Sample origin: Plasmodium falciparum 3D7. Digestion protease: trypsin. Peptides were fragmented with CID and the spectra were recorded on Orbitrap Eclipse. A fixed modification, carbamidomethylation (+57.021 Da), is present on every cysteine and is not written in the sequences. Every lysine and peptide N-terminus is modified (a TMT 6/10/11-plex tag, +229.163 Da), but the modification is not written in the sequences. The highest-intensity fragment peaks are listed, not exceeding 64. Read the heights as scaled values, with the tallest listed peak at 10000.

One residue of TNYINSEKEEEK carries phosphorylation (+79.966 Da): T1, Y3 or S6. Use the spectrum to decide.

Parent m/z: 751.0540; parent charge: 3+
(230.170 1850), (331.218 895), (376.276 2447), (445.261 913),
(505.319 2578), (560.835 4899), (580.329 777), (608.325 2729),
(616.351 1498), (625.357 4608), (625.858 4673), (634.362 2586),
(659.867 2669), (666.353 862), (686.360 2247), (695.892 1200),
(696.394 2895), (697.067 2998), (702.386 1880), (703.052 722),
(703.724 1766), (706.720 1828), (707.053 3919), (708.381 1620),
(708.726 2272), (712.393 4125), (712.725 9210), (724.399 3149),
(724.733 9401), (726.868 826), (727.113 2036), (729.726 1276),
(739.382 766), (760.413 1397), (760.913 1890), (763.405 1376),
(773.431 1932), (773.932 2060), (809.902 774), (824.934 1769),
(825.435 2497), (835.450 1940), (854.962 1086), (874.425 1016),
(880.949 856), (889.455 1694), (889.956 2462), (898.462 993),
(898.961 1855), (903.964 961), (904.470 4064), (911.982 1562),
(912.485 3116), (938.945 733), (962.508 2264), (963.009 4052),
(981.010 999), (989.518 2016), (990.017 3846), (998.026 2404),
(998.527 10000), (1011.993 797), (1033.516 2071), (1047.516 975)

Modification site S6, peptide TNYINS[Phospho]EKEEEK. Ion(s) b3 at 608.325 and b5 at 835.450: match for S6, no match for Y3. b2 at 445.261, b3 at 608.325 and b5 at 835.450 can be matched with the modification on S6, but not with it on T1.

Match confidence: firm
Peak annotations:
230.170	tag ion
331.218	b1
376.276	y1
445.261	b2
505.319	y2
560.835	y5^2+
580.329	a3
608.325	b3
616.351	y3-18
625.357	y6^2+
625.858	y6^2+ isotope
634.362	y3
659.867	y7-98^2+
695.892	b8-98^2+
760.413	b9-98^2+
760.913	b9-98^2+ isotope
763.405	y4
773.431	y9-98^2+
773.932	y9-98^2+ isotope
824.934	b10-98^2+
825.435	b10-98^2+ isotope
835.450	b5
854.962	y10-98^2+
889.455	b11-98^2+
889.956	b11-98^2+ isotope
904.470	b6-98
911.982	y11-98^2+
912.485	y11-98^2+ isotope
1033.516	b7-98